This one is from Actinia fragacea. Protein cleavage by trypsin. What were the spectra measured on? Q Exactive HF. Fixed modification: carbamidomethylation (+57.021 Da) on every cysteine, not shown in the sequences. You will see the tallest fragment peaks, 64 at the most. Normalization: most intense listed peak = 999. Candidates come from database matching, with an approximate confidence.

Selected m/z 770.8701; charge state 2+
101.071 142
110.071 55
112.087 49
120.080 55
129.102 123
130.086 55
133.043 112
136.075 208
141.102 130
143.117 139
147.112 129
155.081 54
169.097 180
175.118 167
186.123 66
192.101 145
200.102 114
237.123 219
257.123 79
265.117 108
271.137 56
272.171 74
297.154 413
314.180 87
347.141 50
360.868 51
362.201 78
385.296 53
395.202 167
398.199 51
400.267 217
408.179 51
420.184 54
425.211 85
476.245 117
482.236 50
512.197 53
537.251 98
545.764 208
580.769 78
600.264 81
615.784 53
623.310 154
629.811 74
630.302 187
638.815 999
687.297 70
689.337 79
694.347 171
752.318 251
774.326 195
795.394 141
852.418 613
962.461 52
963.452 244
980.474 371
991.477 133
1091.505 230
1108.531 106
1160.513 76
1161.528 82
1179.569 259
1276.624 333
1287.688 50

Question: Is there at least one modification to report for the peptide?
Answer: No.

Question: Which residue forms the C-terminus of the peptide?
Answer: Lysine, symbol K.

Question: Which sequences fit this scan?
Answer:
* YTPAQQGTAFNSGAK (0.99)

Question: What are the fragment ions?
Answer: 101.071 imm(Q), 120.080 imm(F), 129.102 y1-H2O, 130.086 y1-NH3, 136.075 imm(Y), 141.102 int PA-CO, 147.112 y1, 169.097 int PA, 200.102 int AQ, 237.123 a2, 257.123 int QQ, 265.117 b2, 297.154 int PAQ, 362.201 y4, 398.199 y8^2, 420.184 int AFNS, 425.211 int PAQQ, 476.245 y5, 482.236 int PAQQG, 545.764 y11-H2O^2, 623.310 y6, 629.811 y13-H2O^2, 630.302 y13-NH3^2, 638.815 y13^2, 694.347 y7, 795.394 y8, 852.418 y9, 962.461 y10-H2O, 963.452 y10-NH3, 980.474 y10, 1091.505 y11-NH3, 1108.531 y11, 1161.528 b11-H2O, 1179.569 y12, 1276.624 y13

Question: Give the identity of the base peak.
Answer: The peak at m/z 638.815 comes from y13^2, that is, the last 13 residues (PAQQGTAFNSGAK), charge 2+.

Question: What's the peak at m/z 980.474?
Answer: You are looking at y10 at m/z 980.474, which corresponds to the last 10 residues (QGTAFNSGAK), charge 1+.

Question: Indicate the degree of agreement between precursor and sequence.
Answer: We calculate m/z 770.8732, so the error is -4.0 ppm.

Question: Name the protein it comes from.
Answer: SNW domain-containing protein 1-like (LOC116308770, A0A6P8J5W5, Actinia tenebrosa), residues 179 to 193.